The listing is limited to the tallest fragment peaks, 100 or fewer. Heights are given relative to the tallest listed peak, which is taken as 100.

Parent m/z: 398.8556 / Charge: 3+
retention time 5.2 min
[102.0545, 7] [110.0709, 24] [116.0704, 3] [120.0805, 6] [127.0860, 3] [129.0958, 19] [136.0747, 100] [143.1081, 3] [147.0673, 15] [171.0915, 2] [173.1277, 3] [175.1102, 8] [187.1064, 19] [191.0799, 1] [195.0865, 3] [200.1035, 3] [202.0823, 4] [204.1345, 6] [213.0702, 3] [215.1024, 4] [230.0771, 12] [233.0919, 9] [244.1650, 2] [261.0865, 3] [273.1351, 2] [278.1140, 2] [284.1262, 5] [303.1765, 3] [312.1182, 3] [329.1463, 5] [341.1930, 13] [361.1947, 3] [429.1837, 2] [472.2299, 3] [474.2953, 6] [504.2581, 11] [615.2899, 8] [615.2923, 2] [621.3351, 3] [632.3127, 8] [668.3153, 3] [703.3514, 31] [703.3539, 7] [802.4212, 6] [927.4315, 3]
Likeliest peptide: YNDVAQYHGK
Estimated confidence: very strong
Ion assignments: 136.0747 (Imm-Y), 703.3514 (y6), 110.0709 (Imm-H), 187.1064 (y2-NH3), 341.1930 (y3), 230.0771 (internal-ND), 504.2581 (y4), 632.3127 (y5), 615.2899 (y5-NH3), 204.1345 (y2), 802.4212 (y7), 329.1463 (internal-NDV), 215.1024 (internal-DV), 202.0823 (internal-ND-CO), 200.1035 (internal-AQ), 261.0865 (b2-NH3), 195.0865 (internal-HG), 278.1140 (b2)

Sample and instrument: Proteins were subjected to digestion with trypsin.